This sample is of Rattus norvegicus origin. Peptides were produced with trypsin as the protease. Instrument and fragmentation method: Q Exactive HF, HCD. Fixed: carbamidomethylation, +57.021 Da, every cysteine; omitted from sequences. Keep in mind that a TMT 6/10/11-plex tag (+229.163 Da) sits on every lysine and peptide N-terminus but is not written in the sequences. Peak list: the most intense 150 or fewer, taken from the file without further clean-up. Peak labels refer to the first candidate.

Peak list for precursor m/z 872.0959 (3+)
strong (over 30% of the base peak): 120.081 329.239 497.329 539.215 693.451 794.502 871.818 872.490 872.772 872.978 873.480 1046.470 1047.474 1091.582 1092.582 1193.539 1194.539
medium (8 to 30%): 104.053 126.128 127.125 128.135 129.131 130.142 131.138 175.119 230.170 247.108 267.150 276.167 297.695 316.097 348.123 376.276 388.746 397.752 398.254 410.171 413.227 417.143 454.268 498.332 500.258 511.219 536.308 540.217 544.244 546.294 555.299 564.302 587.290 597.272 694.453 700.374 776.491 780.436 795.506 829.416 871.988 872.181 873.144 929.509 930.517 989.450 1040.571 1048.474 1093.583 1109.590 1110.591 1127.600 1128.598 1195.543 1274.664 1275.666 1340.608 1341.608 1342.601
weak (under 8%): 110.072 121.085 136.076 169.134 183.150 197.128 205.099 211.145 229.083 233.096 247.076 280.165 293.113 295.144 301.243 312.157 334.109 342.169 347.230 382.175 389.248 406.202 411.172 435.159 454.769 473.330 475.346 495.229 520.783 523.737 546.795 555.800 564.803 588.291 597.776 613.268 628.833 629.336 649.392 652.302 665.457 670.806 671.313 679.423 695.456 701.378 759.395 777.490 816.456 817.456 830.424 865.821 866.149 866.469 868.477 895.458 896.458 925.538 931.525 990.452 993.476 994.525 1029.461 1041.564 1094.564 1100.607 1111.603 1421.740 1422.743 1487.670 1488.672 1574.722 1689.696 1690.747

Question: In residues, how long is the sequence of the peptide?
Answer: 21 residues.

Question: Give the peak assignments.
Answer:
- 175.12: y1 +R
- 276.17: y2 +T
- 413.23: y3 +H
- 500.26: y4 +S
- 587.29: y5 +S
- 700.37: y6 +L
- 829.42: y7 +E
- 989.45: y8 +C
- 495.23: y8^2
- 1046.47: y9 +G
- 523.74: y9^2
- 1193.54: y10 +F
- 597.27: y10^2
- 1340.61: y11 +F
- 670.81: y11^2
- 1487.67: y12 +F
- 1574.72: y13 +S
- 329.24: b1 +V
- 497.33: b3 +PA
- 693.45: b5 +PV
- 794.50: b6 +T
- 925.54: b7 +M
- 1040.57: b8 +D
- 1127.60: b9 +S
- 1274.66: b10 +F
- 1421.74: b11 +F
- 776.49: b6-H2O
- 1109.59: b9-H2O
- 301.24: a1
- 665.46: a5
- 169.13: internal PV-CO
- 197.13: internal PV
- 205.10: internal FG
- 233.10: internal TM
- 247.08: internal MD
- 267.15: internal FF-CO
- 295.14: internal FF
- 316.10: internal MDS-H2O
- 334.11: internal MDS
- 348.12: internal TMD
- 382.18: internal SFF
- 544.24: internal PVTMD
- 104.05: Imm-M
- 110.07: Imm-H
- 120.08: Imm-F
- 230.17: cleaved tag
- 126.13: tag reporter
- 127.13: tag reporter
- 128.14: tag reporter
- 129.13: tag reporter
- 130.14: tag reporter
- 131.14: tag reporter
- 121.09: Imm-F M+1
- 498.33: b3 M+1
- 588.29: y5 M+1
- 597.78: y10^2 M+1
- 671.31: y11^2 M+1
- 694.45: b5 M+1
- 695.46: b5 M+2
- 701.38: y6 M+1
- 777.49: b6-H2O M+1
- 795.51: b6 M+1
- 830.42: y7 M+1
- 990.45: y8 M+1
- 1047.47: y9 M+1
- 1048.47: y9 M+2
- 1110.59: b9-H2O M+1
- 1111.60: b9-H2O M+2
- 1128.60: b9 M+1
- 1194.54: y10 M+1
- 1195.54: y10 M+2
- 1275.67: b10 M+1
- 1341.61: y11 M+1
- 1342.60: y11 M+2
- 1422.74: b11 M+1
- 1488.67: y12 M+1

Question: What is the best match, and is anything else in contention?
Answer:
  VPAPVTMDSFFFGCELSSHTR [99%]

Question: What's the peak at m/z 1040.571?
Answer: Ion b8 is the peak at m/z 1040.571: the first 8 residues (VPAPVTMD), charge 1+.

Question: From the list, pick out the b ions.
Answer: b1, b3, b5, b6, b7, b8, b9, b10 and b11.